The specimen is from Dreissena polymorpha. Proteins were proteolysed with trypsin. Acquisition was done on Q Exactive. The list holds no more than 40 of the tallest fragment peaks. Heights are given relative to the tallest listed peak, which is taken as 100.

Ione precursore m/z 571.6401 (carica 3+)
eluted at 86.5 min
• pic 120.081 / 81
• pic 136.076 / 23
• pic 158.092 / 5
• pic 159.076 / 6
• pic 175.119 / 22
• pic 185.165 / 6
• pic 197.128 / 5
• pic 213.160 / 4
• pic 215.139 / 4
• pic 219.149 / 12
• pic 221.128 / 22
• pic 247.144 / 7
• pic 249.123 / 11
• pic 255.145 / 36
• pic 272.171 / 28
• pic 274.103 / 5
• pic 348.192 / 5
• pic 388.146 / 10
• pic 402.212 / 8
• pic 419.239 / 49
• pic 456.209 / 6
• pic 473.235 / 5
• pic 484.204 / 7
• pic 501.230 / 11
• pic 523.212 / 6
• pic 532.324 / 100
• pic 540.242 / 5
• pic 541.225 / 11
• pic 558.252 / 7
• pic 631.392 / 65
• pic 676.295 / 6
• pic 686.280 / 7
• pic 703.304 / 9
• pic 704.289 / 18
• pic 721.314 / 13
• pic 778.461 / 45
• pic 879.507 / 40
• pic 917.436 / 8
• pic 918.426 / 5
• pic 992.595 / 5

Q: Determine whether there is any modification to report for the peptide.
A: No modifications to list.

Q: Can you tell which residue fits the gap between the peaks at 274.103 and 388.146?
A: The observed gap, 114.043, agrees with the residue mass of asparagine (N), 114.043.

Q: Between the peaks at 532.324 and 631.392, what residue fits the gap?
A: Difference 99.068, in line with valine (V) (residue mass 99.068).

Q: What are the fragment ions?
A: 175.119 y1, 272.171 y2, 419.239 y3, 532.324 y4, 631.392 y5, 778.461 y6, 879.507 y7, 992.595 y8, 159.076 b2, 274.103 b3, 388.146 b4, 501.230 b5, 558.252 b6, 721.314 b7, 158.092 y1-NH3, 255.145 y2-NH3, 402.212 y3-NH3, 484.204 b5-NH3, 540.242 b6-H2O, 541.225 b6-NH3, 703.304 b7-H2O, 704.289 b7-NH3, 917.436 b9-H2O, 918.426 b9-NH3, 473.235 a5, 185.165 VL-CO internal, 197.128 IT-H2O internal, 213.160 VL internal, 215.139 IT internal, 219.149 FV-CO internal, 221.128 TF-CO internal, 247.144 FV internal, 249.123 TF internal, 348.192 TFV internal, 120.081 imm(F), 136.076 imm(Y)

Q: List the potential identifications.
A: TGDNIGYITFVLFPR
Posterior probability: 99%

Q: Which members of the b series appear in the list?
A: b2, b3, b4, b5, b6 and b7.